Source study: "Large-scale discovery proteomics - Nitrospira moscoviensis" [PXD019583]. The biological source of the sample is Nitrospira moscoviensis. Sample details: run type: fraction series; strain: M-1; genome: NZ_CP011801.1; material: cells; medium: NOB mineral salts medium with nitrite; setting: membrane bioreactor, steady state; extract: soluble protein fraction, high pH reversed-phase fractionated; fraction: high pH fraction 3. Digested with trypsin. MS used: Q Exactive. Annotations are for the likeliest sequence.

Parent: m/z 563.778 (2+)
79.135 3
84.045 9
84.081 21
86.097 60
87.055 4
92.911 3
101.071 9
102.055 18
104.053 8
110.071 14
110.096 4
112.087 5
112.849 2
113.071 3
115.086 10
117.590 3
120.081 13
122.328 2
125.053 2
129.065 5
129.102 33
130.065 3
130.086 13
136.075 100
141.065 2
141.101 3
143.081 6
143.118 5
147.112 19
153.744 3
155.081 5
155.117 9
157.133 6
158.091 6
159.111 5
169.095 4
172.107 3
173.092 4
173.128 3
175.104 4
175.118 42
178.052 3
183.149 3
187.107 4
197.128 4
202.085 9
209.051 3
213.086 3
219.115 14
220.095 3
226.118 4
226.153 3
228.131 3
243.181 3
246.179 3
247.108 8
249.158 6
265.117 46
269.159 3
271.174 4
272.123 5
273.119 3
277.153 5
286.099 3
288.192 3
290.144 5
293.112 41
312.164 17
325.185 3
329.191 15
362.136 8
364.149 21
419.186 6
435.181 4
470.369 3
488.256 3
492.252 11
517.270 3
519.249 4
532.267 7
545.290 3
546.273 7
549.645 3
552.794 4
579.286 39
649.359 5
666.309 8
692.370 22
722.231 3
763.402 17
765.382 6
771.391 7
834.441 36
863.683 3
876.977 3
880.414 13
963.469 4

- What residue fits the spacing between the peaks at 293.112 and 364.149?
  The interval measures 71.037 and matches alanine (A), residue mass 71.037.

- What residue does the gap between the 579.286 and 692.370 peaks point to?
  The gap amounts to 113.084; the matching residue is leucine or isoleucine (L/I) at residue mass 113.084.

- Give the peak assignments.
  175.118 = y1, 329.191 = y3, 492.252 = y4, 579.286 = y5, 290.144 = y5^2, 692.370 = y6, 763.402 = y7, 834.441 = y8, 293.112 = b2, 364.149 = b3, 435.181 = b4, 158.091 = y1-NH3, 312.164 = y3-NH3, 265.117 = a2, 115.086 = internal AA-CO, 143.081 = internal AA, 155.081 = internal PG, 272.123 = internal EAA, 84.045 = immonium E-H2O, 86.097 = immonium L/I, 102.055 = immonium E, 112.087 = immonium R-NH3, 136.075 = immonium Y

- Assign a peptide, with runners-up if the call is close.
  YEAAISYPGR
Confidence in the match: 99%

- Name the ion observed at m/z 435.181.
  m/z 435.181: b4, the first 4 residues (YEAA), charge 1+.

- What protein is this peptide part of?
  Ribulose bisphosphate carboxylase-like protein (RuBisCO type IV-like protein) (rlp, A0A0K2G8H0), residues 77 to 86.